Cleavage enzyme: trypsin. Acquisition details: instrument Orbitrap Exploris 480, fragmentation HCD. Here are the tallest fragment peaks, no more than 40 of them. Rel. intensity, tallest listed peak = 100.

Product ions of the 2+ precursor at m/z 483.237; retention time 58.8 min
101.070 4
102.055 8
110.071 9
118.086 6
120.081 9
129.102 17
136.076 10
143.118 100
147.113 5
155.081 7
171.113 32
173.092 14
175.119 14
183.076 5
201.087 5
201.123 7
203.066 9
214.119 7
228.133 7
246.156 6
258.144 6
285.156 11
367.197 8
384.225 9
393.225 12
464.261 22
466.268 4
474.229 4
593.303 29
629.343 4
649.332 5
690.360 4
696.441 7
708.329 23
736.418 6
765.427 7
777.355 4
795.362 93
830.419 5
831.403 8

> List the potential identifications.
GLSDEAFAR 99%

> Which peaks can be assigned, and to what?
  143.118 a2
  795.362 y7
  171.113 b2
  593.303 y5
  708.329 y6
  464.261 y4
  175.119 y1
  173.092 EA-CO internal
  393.225 y3
  203.066 SD internal
  120.081 F immonium
  102.055 E immonium
  201.123 LS internal
  246.156 y2
  258.144 b3
  183.076 EA-H2O internal
  201.087 EA internal
  777.355 y7-H2O
  474.229 precursor-H2O²⁺